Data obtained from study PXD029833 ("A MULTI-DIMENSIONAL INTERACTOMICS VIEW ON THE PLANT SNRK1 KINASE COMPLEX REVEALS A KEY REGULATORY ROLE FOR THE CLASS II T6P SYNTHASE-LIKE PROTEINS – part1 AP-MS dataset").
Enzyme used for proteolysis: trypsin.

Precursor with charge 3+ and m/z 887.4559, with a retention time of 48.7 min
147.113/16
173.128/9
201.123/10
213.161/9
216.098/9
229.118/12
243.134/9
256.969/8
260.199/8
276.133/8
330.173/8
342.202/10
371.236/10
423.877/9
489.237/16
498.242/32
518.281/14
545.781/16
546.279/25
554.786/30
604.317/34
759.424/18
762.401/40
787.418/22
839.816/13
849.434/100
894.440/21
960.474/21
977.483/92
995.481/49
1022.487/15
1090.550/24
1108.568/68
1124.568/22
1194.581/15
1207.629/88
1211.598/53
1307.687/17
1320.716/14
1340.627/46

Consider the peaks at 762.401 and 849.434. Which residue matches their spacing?
Observed 87.033, residue mass 87.032, matched to serine (S).

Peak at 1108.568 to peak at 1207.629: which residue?
Measured gap 99.061 versus residue mass 99.068: a match to valine (V).

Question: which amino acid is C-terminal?
That is lysine (K).

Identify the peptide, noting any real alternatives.
DLSAHAGIETIVIESFQSPFEEIK, probability 0.99

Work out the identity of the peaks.
- 147.113: y1+
- 201.123: a2+
- 213.161: internal IV
- 216.098: internal QS
- 229.118: b2+
- 243.134: internal IE
- 260.199: y2+
- 276.133: internal FQ
- 342.202: internal VIE
- 371.236: y3-H2O+
- 489.237: b10-H2O++
- 498.242: b10++
- 518.281: y4+
- 545.781: b11-H2O++
- 554.786: b11++
- 604.317: b12++
- 762.401: y6+
- 849.434: y7+
- 894.440: b9+
- 960.474: y8-NH3+
- 977.483: y8+
- 995.481: b10+
- 1090.550: b11-H2O+
- 1108.568: b11+
- 1124.568: y9+
- 1194.581: y10-NH3+
- 1207.629: b12+
- 1211.598: y10+
- 1320.716: b13+
- 1340.627: y11+

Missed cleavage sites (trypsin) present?
The peptide contains none.

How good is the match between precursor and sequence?
Computed m/z 887.4533, giving +2.9 ppm error.

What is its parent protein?
Cullin-associated NEDD8-dissociated protein 1 (CAND1, Q8L5Y6), residues 847 to 870 (other genes whose proteins hold it: 4).

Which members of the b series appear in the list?
b2, b9, b10, b11, b12 and b13.